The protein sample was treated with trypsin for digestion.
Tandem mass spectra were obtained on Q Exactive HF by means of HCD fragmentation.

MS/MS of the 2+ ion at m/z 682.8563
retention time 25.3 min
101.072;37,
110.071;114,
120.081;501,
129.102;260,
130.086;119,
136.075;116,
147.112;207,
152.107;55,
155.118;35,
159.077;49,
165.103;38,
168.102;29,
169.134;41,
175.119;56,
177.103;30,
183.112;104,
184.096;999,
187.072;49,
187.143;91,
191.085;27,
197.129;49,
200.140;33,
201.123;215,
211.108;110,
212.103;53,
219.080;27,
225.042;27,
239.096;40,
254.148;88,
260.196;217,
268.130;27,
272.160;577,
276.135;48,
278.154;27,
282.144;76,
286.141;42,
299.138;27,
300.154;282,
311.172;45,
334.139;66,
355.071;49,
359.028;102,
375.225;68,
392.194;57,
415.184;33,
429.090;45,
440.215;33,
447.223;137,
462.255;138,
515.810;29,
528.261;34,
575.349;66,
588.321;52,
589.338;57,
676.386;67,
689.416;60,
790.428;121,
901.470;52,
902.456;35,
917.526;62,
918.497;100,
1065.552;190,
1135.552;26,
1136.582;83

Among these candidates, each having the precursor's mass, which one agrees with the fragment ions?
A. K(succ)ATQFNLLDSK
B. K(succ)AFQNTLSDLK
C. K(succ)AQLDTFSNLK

Best fit: B
b and y ions that find a matching peak: 6 for A, 10 for B and 5 for C.

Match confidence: 0.99
Annotated peaks: y_1 147.112, y_2 260.196, y_3 375.225, y_4 462.255, y_6 676.386, y_7 790.428, y_9 1065.552, y_10 1136.582, b_2 300.154, b_3 447.223, y_1-H2O 129.102, y_1-NH3 130.086, b_2-H2O 282.144, a_1 201.123, a_2 272.160, int. FQ 276.135, imm(Q) 101.072, imm(F) 120.081